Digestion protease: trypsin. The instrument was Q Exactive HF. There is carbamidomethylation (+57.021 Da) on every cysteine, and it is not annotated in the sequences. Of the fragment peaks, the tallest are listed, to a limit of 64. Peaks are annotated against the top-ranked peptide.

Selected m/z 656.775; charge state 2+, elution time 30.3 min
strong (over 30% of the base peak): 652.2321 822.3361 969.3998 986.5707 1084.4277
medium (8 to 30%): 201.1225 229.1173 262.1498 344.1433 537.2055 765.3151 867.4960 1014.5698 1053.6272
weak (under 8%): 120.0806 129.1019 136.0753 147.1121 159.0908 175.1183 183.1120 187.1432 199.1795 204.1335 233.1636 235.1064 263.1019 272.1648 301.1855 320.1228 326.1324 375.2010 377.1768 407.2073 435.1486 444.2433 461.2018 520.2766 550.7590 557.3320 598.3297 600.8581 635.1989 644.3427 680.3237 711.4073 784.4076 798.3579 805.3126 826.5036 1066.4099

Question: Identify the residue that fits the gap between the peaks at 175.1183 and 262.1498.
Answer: The two peaks differ by 87.0315; this matches serine (S), residue mass 87.0320.

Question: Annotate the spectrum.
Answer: 120.08 (immonium F); 175.12 (y1); 201.12 (a2); 229.12 (b2); 235.11 (internal-DF-CO); 262.15 (y2); 263.10 (internal-DF); 320.12 (internal-DFG); 326.13 (b3-H2O); 344.14 (b3); 377.18 (y3); 537.21 (y4); 635.20 (y5-NH3); 652.23 (y5); 765.32 (y6); 805.31 (y7-NH3); 822.34 (y7); 969.40 (y8); 1066.41 (y9-H2O); 1084.43 (y9)

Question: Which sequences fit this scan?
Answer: DLDFGIDCDSR
Match probability: 99%

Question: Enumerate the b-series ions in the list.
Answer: b2 and b3.